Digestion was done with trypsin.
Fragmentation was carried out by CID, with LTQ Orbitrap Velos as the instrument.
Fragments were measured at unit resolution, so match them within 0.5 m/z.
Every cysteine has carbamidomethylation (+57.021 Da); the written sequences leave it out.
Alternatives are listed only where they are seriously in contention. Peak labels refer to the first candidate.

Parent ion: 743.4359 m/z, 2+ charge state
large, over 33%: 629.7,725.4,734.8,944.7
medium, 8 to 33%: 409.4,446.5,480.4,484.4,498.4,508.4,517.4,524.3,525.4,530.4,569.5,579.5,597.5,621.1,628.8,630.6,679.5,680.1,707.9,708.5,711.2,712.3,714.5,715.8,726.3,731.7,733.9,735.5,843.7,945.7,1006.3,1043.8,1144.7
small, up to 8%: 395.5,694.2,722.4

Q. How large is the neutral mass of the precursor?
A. A neutral mass of 1484.857 Da follows from (m/z − 1.00728) × 2.

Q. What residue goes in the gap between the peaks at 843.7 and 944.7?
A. The observed gap, 101.0, agrees with the residue mass of threonine (T), 101.0.

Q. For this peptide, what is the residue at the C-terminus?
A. K, that is, lysine.

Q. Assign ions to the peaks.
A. 530.4: y4, 629.7: y5 or y11 2+, 679.5: y12 2+, 734.8: precursor-H2O 2+, 843.7: y7, 944.7: y8, 945.7: y8 isotope, 1043.8: y9, 1144.7: y10

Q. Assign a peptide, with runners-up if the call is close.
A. AGVNTVTTLVENK[Label:13C(6)]K[Label:13C(6)]
Confidence: confident

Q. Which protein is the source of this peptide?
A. Large ribosomal subunit protein eL8 (RPL7A, P62424), residues 138 to 151.

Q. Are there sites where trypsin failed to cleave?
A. None present.

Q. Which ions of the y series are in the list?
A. y4, y7, y8, y9, y10 and y12.